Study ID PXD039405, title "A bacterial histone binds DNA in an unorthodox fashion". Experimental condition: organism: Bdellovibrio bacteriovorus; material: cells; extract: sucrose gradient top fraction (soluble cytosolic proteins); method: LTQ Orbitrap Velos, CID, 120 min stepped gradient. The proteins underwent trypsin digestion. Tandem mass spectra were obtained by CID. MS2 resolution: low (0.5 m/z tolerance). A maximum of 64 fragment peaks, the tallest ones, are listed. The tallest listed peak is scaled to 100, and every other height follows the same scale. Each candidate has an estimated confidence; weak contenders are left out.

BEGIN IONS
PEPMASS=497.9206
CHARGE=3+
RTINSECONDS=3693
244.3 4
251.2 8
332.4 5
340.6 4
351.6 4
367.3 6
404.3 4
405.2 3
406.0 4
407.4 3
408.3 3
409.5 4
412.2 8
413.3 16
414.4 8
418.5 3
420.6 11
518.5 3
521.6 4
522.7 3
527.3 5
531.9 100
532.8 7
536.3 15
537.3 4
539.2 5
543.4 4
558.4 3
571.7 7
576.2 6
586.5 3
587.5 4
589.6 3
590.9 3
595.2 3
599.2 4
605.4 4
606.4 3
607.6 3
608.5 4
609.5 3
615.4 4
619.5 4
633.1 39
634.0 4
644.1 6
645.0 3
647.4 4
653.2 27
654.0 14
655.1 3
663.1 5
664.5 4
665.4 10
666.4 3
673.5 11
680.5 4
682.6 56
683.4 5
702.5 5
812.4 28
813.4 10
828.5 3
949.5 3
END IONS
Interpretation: KVSDIHFEPYEK
P(correct): 0.99
Calculated monoisotopic mass: 1490.7405 Da | Mass error: -0.4 ppm | Share of listed intensity explained: 55% | Bonds covered: 7 of 11 | Order not shown by the fragments: S3-D4, P9-K12
Fragment matches: 413.3 = b4-NH3, 531.9 = y8^2, 536.3 = y4, 537.3 = y4 13C, 543.4 = b5, 633.1 = y10^2, 647.4 = y5-H2O, 665.4 = y5, 666.4 = y5 13C, 673.5 = b11^2 or y11-H2O^2, 680.5 = b6, 682.6 = y11^2, 812.4 = y6, 813.4 = y6 13C, 949.5 = y7